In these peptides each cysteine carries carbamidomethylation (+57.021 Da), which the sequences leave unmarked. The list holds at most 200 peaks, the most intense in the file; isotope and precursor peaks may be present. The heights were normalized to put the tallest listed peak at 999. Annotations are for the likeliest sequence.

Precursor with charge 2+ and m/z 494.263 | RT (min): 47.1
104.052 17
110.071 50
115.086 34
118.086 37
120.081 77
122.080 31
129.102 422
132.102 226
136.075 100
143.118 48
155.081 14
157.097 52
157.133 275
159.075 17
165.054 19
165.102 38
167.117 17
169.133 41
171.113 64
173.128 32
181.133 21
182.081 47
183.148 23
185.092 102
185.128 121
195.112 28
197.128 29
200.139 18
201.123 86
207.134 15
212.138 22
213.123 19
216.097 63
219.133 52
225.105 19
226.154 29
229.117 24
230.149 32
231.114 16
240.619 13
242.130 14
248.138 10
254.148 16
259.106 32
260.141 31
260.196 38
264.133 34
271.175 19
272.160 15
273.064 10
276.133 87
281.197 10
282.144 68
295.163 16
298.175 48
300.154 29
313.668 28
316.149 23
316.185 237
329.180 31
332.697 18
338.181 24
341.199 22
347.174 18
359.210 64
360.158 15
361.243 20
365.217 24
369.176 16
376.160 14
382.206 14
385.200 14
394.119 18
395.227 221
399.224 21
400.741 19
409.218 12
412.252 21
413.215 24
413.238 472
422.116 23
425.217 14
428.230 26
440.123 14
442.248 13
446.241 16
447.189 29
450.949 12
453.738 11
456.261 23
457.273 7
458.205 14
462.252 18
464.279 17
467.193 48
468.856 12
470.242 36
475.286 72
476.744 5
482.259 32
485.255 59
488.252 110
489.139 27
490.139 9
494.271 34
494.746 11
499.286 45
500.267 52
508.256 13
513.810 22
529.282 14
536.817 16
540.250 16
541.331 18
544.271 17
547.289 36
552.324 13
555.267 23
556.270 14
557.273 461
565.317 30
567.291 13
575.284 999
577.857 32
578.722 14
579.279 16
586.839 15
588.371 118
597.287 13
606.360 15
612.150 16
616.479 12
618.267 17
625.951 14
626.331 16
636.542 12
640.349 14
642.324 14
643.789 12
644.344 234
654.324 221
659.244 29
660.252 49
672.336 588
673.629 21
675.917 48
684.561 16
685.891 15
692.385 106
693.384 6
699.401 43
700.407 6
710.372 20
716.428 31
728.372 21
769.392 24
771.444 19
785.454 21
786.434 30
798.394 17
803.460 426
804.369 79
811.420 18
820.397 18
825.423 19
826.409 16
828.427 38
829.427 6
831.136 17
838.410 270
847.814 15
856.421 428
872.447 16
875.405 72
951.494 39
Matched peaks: 132.102 y1 +L, 219.133 y2 +S, 316.185 y3 +P, 413.238 y4 +P, 500.267 y5 +S, 260.141 b2 +KM, 359.210 b3 +V, 488.252 b4 +E, 575.284 b5 +S, 672.336 b6 +P, 769.392 b7 +P, 385.200 b7²⁺, 856.421 b8 +S, 201.123 y2-H2O, 298.175 y3-H2O, 395.227 y4-H2O, 482.259 y5-H2O, 710.372 y7-H2O, 242.130 b2-H2O, 341.199 b3-H2O, 470.242 b4-H2O, 557.273 b5-H2O, 654.324 b6-H2O, 838.410 b8-H2O, 547.289 a5, 644.344 a6, 828.427 a8, 485.255 precursor-H2O²⁺, 157.097 int(SP-CO), 167.117 int(PP-CO), 185.092 int(SP), 195.112 int(PP), 229.117 int(VE), 231.114 int(MV), 264.133 int(SPP-H2O), 282.144 int(SPP), 316.149 int(VES), 360.158 int(MVE), 369.176 int(SPPS), 447.189 int(MVES), 104.052 M immonium, 829.427 a8 13C
Peptide matches:
#1 KMVESPPSL, probability 0.99
Molecular formula: C43H74N10O14S
Theoretical neutral mass: 986.5107 Da
Explained intensity: 55%
Bonds covered: 7 of 8
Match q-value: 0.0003
Protein: GDP-Man:Man(3)GlcNAc(2)-PP-Dol alpha-1,2-mannosyltransferase (ALG11, Q2TAA5)
Observed mass: 986.511 Da
Order not fixed by the main ion series: K1-M2

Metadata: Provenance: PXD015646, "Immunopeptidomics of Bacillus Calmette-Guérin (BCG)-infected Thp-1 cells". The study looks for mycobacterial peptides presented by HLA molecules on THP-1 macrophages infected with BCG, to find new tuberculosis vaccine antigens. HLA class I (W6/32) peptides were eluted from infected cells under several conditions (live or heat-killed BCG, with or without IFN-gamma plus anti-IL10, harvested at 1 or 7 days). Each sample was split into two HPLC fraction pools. Sample details: organism: Homo sapiens infected with Mycobacterium bovis BCG; strain: THP-1; material: macrophage-like cells (PMA-differentiated); treatment: infection with BCG-GFP; extract: HLA class I-bound peptides (W6/32 immunoprecipitation); fraction: pooled odd HPLC fractions. The analysis was done without digesting the sample with a protease. Spectrometer: Orbitrap Fusion Lumos.